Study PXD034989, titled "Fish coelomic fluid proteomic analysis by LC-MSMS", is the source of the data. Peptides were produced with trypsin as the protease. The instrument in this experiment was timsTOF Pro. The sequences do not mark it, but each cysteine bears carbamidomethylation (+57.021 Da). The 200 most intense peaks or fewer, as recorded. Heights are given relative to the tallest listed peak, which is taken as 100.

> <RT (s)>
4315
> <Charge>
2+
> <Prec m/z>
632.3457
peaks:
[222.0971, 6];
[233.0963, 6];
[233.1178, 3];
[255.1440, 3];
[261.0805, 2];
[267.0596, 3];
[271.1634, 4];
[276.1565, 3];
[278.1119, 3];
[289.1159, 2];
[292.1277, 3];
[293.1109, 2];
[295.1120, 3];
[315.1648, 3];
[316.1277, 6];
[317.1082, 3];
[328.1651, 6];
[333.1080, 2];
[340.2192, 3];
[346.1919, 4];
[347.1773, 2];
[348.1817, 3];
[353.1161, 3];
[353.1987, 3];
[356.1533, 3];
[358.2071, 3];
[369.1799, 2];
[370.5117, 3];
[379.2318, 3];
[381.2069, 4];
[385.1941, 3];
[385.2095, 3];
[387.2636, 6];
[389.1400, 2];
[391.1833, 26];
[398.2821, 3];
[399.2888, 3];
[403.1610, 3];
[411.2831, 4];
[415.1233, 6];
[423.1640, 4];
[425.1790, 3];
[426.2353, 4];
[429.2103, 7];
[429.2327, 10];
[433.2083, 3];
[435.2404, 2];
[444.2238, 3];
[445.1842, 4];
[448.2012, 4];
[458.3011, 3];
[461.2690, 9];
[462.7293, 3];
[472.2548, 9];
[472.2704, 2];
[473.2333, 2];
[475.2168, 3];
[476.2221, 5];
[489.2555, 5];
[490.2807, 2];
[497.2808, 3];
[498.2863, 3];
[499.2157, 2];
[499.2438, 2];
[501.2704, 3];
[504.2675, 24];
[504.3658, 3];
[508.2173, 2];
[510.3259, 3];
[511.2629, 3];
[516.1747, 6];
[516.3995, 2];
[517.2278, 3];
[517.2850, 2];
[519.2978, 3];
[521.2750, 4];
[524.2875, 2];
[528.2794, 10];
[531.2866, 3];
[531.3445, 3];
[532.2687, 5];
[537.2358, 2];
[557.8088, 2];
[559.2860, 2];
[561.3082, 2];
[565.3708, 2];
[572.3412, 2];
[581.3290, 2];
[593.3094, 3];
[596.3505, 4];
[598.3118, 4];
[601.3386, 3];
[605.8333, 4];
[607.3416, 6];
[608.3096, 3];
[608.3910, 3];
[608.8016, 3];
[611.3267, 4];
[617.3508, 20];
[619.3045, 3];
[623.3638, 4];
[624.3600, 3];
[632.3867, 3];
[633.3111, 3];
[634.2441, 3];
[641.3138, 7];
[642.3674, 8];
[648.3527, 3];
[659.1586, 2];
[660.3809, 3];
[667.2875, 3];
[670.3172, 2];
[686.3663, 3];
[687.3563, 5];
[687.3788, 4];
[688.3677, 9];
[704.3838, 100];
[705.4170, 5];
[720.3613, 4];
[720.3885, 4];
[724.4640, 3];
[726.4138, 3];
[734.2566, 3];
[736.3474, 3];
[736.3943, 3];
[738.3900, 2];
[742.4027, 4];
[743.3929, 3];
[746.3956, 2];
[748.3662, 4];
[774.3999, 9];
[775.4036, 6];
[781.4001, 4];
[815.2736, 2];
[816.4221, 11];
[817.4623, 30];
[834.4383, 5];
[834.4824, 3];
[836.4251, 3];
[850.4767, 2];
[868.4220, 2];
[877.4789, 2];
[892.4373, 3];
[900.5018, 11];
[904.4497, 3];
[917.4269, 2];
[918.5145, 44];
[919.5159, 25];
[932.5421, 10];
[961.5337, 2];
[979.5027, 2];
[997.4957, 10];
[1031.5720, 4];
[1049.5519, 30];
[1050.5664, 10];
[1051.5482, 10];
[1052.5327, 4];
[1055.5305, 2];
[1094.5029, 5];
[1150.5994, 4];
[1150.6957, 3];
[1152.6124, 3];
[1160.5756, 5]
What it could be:
1. LTMTISLLDEK	0.99
Modifications: none | Chemical formula: C55H98N12O19S | Theoretical neutral mass: 1262.6792 Da | Precursor mass error: -1.9 ppm | Bond coverage: 9 of 10 | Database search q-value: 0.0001 | Residues the ladder does not order: E10-K11
Fragment annotation: {"233.0963": "TM internal", "276.1565": "y2", "328.1651": "b3-18", "391.1833": "y3", "429.2327": "SLLD internal", "433.2083": "MTIS internal", "504.2675": "y4", "617.3508": "y5", "686.3663": "y6-18", "687.3563": "y6-17", "704.3838": "y6", "817.4623": "y7", "900.5018": "y8-18", "918.5145": "y8", "919.5159": "y8 13C", "1049.5519": "y9", "1150.5994": "y10"}